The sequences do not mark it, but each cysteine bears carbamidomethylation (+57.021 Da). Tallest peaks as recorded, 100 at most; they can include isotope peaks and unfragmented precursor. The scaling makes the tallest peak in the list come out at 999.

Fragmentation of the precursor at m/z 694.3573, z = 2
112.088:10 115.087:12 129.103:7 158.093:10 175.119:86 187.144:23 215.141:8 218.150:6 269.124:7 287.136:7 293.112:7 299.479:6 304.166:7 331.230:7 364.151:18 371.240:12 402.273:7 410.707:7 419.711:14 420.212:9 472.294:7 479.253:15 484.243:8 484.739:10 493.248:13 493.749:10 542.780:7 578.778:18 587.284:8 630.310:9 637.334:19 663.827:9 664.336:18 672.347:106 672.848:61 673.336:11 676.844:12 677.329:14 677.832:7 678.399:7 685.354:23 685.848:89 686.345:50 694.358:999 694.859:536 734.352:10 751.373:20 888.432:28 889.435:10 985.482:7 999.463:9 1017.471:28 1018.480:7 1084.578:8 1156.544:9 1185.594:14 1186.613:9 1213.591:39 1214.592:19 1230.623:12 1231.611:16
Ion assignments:
* 175.119 = y1 +R
* 304.166 = y2 +E
* 888.432 = y7
* 1017.471 = y8 +E
* 587.284 = y9^2+ +R
* 215.141 = b2 +TL
* 371.240 = b3 +R
* 637.334 = b5 +EH
* 751.373 = b6 +N
* 419.711 = b7^2+ +S
* 985.482 = b8 +F
* 493.248 = b8^2+
* 542.780 = b9^2+ +V
* 1213.591 = b10 +E
* 158.093 = y1-NH3
* 287.136 = y2-NH3
* 999.463 = y8-H2O
* 1156.544 = y9-NH3
* 578.778 = y9-NH3^2+
* 734.352 = b6-NH3
* 410.707 = b7-H2O^2+
* 484.243 = b8-H2O^2+
* 484.739 = b8-NH3^2+
* 187.144 = a2
* 1185.594 = a10
* 685.354 = precursor-H2O^2+
* 685.848 = precursor-NH3^2+
* 694.358 = precursor^2+
* 112.088 = immonium R-NH3
* 420.212 = b7^2+ iso1
* 493.749 = b8^2+ iso1
* 686.345 = precursor-NH3^2+ iso1
* 694.859 = precursor^2+ iso1
* 889.435 = y7 iso1
* 1018.480 = y8 iso1
* 1214.592 = b10 iso1
Candidates: {"TLREHNSFVER": 0.99}
Elemental formula: C59H94N20O19; Precursor mass error: -0.3 ppm; Explained intensity: 85%; Backbone bonds with an ion: 9 of 10; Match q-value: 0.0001; Protein's organism: Homo sapiens; Observed mass: 1386.700 Da

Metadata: The proteins had been digested by trypsin. Instrument: Q Exactive, HCD.